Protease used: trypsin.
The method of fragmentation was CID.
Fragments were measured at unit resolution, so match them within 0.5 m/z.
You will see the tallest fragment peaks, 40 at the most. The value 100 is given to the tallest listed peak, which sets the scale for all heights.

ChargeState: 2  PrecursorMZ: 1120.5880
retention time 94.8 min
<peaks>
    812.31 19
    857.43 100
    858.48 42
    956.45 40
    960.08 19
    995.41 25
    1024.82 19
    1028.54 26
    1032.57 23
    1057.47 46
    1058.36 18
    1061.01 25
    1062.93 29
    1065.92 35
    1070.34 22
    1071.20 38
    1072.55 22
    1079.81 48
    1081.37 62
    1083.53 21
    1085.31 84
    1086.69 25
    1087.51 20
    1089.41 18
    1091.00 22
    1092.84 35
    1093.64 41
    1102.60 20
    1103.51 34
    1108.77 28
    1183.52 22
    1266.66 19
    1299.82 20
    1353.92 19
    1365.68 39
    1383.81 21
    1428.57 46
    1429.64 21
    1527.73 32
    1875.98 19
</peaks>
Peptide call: VNVSELAVEELTVSEYLAFK
Confidence: highly likely, 90%
Elemental formula: C102H162N22O34 | Precursor error: -0.4 ppm | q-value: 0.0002
Fragment matches:
<peaks>
    812.31 19 [b(8)+]
    857.43 100 [y(7)+]
    858.48 42 [y(7)+ isotope]
    956.45 40 [y(8)+]
    960.08 19 [?]
    995.41 25 [?]
    1024.82 19 [?]
    1028.54 26 [?]
    1032.57 23 [?]
    1057.47 46 [y(9)+]
    1058.36 18 [y(9)+ isotope]
    1061.01 25 [?]
    1062.93 29 [?]
    1065.92 35 [?]
    1070.34 22 [b(10)+]
    1071.20 38 [y(19)++]
    1072.55 22 [?]
    1079.81 48 [?]
    1081.37 62 [?]
    1083.53 21 [?]
    1085.31 84 [?]
    1086.69 25 [?]
    1087.51 20 [?]
    1089.41 18 [?]
    1091.00 22 [?]
    1092.84 35 [?]
    1093.64 41 [?]
    1102.60 20 [?]
    1103.51 34 [?]
    1108.77 28 [?]
    1183.52 22 [b(11)+]
    1266.66 19 [b(12)-H2O+]
    1299.82 20 [?]
    1353.92 19 [?]
    1365.68 39 [b(13)-H2O+]
    1383.81 21 [b(13)+]
    1428.57 46 [y(12)+]
    1429.64 21 [y(12)+ isotope]
    1527.73 32 [y(13)+]
    1875.98 19 [b(17)+]
</peaks>